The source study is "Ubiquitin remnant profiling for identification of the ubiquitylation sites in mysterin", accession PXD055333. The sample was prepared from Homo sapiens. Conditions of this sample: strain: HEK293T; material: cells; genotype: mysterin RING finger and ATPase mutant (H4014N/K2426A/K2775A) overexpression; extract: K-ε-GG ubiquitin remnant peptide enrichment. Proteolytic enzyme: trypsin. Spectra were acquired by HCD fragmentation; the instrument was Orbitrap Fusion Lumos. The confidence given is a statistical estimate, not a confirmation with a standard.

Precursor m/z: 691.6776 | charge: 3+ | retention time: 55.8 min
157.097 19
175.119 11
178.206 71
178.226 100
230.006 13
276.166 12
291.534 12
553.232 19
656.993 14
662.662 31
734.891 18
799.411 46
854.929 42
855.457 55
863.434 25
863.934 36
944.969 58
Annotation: 175.119 (y1); 276.166 (y2); 734.891 (y11 2+); 799.411 (y12 2+); 863.434 (y13 2+); 944.969 (y14 2+); 662.662 (y15 3+); 553.232 (b9 2+); 854.929 (y13-NH3 2+); 157.097 (a2); 863.934 (y13 2+ iso1)
Proposed sequence: SPYQEFTDHLVK[GG]THTR - 0.90
Elemental formula: C91H137N27O29; Calculated monoisotopic mass: 2072.0076 Da; Bonds covered: 8 of 15; Source protein: Small ribosomal subunit protein uS5 (RPS2, P15880); Location: 264-279; Taxon: Homo sapiens; Order taken from the database: F6-H9, L10-H14